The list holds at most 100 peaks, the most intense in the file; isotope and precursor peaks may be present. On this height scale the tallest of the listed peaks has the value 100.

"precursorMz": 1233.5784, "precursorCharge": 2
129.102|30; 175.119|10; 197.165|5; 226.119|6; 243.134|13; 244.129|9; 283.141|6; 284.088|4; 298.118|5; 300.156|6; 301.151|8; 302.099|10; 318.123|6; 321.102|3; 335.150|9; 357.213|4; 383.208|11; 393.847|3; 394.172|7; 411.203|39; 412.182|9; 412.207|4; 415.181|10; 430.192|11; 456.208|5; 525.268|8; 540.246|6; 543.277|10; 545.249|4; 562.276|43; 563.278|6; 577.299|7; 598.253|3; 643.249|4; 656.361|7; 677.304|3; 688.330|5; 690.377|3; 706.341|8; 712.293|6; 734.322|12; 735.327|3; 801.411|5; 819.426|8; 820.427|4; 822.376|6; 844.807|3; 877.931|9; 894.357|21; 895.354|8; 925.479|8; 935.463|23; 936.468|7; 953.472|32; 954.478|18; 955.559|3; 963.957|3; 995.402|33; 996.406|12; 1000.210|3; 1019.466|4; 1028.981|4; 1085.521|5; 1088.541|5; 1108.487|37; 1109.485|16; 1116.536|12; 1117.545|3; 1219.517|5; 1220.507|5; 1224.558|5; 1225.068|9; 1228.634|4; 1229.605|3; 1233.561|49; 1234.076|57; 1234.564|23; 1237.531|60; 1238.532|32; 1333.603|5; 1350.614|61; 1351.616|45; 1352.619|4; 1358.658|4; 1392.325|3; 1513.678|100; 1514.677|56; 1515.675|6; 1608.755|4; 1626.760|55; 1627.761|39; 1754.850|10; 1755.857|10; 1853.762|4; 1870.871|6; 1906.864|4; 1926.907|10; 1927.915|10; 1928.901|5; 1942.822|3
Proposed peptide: (pyro)-QWIEGDKLYLELTC(cam)GDQVC(cam)R
Assignment confidence: 99%
Not ruled out: none
Mods: cyclisation to pyroglutamate on the N-terminus, carbamidomethylation on C14 and carbamidomethylation on C19
Calculated mass: 2465.1355 Da
Precursor mass error: +2.7 ppm
Share of listed intensity explained: 74%
Bond coverage: 16 of 19
Organism: Homo sapiens
Neutral mass: 2465.142 Da
Residues the ladder does not order: Q1-W2, G5-D6, Q17-V18
Ions assigned: 175.119 y1, 243.134 internal IE, 244.129 internal DK, 284.088 internal EGD-H2O, 298.118 b2, 300.156 internal IEG, 301.151 internal GDK, 302.099 internal EGD, 318.123 y2-NH3, 335.150 y2, 357.213 internal DKL, 383.208 a3, 394.172 b3-NH3, 411.203 b3, 412.207 b3 isotope, 415.181 internal IEGD, 430.192 internal EGDK, 540.246 b4, 545.249 y4-NH3, 562.276 y4, 563.278 y4 isotope, 677.304 y5, 712.293 b6, 734.322 y6, 735.327 y6 isotope, 822.376 b7-H2O, 877.931 y14^2, 894.357 y7, 895.354 y7 isotope, 925.479 a8, 953.472 b8, 954.478 b8 isotope, 963.957 y16^2, 995.402 y8, 996.406 y8 isotope, 1019.466 y17-H2O^2, 1088.541 a9, 1108.487 y9, 1109.485 y9 isotope, 1116.536 b9, 1117.545 b9 isotope, 1219.517 y10-H2O, 1220.507 y10-NH3, 1224.558 precursor-H2O^2, 1225.068 precursor-NH3^2, 1237.531 y10, 1238.532 y10 isotope, 1350.614 y11, 1351.616 y11 isotope, 1352.619 y11 2nd isotope, 1358.658 b11, 1513.678 y12, 1514.677 y12 isotope, 1515.675 y12 2nd isotope, 1608.755 y13-H2O, 1626.760 y13, 1627.761 y13 isotope, 1754.850 y14, 1755.857 y14 isotope, 1926.907 y16, 1927.915 y16 isotope

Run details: The sample originates from Homo sapiens. Sample details: clinical group: histologically normal; time: fetal; material: gut; extract: basic reversed-phase peptide fractionation; method: basic reversed-phase fractionation, LTQ Orbitrap Elite; fraction: 21. Cleaved with trypsin. The spectra were recorded with HCD fragmentation.